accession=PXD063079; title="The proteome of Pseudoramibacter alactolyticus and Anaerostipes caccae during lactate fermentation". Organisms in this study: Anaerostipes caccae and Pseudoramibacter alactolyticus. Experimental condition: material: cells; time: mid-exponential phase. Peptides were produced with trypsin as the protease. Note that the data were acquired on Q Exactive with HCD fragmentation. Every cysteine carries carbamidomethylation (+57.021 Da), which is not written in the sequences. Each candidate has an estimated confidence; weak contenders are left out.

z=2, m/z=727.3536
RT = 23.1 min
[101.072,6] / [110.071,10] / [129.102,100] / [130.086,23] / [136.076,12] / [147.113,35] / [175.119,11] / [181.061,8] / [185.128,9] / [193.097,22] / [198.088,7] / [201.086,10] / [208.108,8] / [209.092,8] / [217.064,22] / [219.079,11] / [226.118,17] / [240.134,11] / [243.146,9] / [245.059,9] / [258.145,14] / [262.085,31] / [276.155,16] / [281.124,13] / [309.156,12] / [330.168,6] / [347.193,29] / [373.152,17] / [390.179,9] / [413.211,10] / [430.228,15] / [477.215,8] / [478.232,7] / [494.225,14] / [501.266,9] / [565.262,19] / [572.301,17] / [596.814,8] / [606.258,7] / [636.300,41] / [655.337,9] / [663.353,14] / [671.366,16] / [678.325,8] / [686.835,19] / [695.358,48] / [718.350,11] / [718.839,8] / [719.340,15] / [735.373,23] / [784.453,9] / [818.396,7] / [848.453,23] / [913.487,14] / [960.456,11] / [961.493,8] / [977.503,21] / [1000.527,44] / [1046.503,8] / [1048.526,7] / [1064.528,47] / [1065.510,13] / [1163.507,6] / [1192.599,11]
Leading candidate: M(+15.99)NKSELVAAM(+15.99)AEK
Confidence: secure, 99%
Could also be: none close
Mods: oxidation on M1 and oxidation on M10; Chemical formula: C59H104N16O22S2; Calculated mass: 1452.6953 Da; Intensity explained: 72%; Bonds covered: 11 of 12; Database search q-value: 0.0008; Protein: DNA-binding protein HU (hup, E6MGM2); Protein positions: 1-13; Measured neutral mass: 1452.693 Da; Order not fixed by the main ion series: M1-N2
Peak labels: {"y1-H2O": 129.102, "y1-NH3": 130.086, "y1": 147.113, "b2-CH4SO": 198.088, "internal-AE": 201.086, "internal-AM(+15.99)": 219.079, "internal-NK": 243.146, "b2-NH3": 245.059, "y2-H2O": 258.145, "b2": 262.085, "y2": 276.155, "y3-NH3": 330.168, "y3": 347.193, "b3-NH3": 373.152, "b3": 390.179, "b4-CH4SO": 413.211, "y4-CH4SO": 430.228, "b4": 477.215, "y4": 494.225, "y5-CH4SO": 501.266, "y5": 565.262, "y6-CH4SO": 572.301, "y11++": 596.814, "b5": 606.258, "y6": 636.300, "b6-CH4SO": 655.337, "prec-CH4SO++": 695.358, "prec-H2O++": 718.350, "prec-NH3++": 718.839, "b6": 719.340, "y7": 735.373, "y8-CH4SO": 784.453, "b7": 818.396, "y8": 848.453, "y9-NH3": 960.456, "y9": 977.503, "y10-CH4SO": 1000.527, "y10-H2O": 1046.503, "y10": 1064.528}